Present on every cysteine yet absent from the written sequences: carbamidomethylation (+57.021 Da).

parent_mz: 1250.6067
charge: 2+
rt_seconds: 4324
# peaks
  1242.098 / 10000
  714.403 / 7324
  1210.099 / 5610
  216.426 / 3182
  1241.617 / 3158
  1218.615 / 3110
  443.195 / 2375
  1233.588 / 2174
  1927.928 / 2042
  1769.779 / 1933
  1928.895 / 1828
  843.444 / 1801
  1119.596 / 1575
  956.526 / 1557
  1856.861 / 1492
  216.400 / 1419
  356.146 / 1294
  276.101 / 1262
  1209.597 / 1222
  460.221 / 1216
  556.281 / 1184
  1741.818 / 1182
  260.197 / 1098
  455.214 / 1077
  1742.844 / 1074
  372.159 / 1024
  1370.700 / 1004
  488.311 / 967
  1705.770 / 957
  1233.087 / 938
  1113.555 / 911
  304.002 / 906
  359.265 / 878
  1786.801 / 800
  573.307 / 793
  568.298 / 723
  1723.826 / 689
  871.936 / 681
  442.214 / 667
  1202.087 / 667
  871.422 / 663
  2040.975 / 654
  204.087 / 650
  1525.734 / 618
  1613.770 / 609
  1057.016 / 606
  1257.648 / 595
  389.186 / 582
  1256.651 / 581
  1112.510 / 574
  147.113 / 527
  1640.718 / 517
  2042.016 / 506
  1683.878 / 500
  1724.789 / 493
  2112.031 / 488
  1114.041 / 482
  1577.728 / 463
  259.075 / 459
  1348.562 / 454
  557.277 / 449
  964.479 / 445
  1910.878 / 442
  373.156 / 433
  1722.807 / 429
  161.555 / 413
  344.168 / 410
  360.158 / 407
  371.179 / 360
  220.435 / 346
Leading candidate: QM[Oxidation]IAIADENQNHYLEPEEVLK (0.99)
Chemical formula: C108H170N28O38S
Theoretical neutral mass: 2499.1952 Da
Mass error: +1.5 ppm
Share of listed intensity explained: 63%
Cleavages seen: 16 of 20
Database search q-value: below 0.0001
Protein match: 45 kDa calcium-binding protein (SDF4, Q3ZBZ1)
Organism: Bos taurus
Observed mass: 2499.199 Da
Order not shown by the fragments: Q1-M2, E8-Q10, P16-E17
Ion assignments: 147.113 [y1] | 260.197 [y2] | 359.265 [y3] | 488.311 [y4] | 714.403 [y6] | 843.444 [y7] | 956.526 [y8] | 1119.596 [y9] | 1256.651 [y10] | 1370.700 [y11] | 1741.818 [y14] | 871.422 [y14++] | 1856.861 [y15] | 1927.928 [y16] | 2040.975 [y17] | 2112.031 [y18] | 276.101 [b2] | 389.186 [b3] | 460.221 [b4] | 573.307 [b5] | 1786.801 [b15] | 1723.826 [y14-H2O] | 1724.789 [y14-NH3] | 1910.878 [y16-NH3] | 259.075 [b2-NH3] | 371.179 [b3-H2O] | 372.159 [b3-NH3] | 442.214 [b4-H2O] | 443.195 [b4-NH3] | 556.281 [b5-NH3] | 1112.510 [b10-H2O] | 1640.718 [b14-NH3] | 1722.807 [b15-CH4SO] | 1769.779 [b15-NH3] | 1241.617 [precursor-H2O++] | 1242.098 [precursor-NH3++] | 356.146 [int. EPE] | 455.214 [int. PEEV] | 568.298 [int. PEEVL] | 1257.648 [y10 iso1]

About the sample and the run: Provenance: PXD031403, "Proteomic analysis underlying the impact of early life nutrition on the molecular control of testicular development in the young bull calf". The origin of the sample is Bos taurus. Testis tissue homogenized, digested with PreOmics iST kit; label-free DDA on Q Exactive HF-X with M-Class UPLC, C18 column, 85 min gradient. Sample details: material: testes parenchyma. Cleaved with trypsin. Fragmentation type: HCD.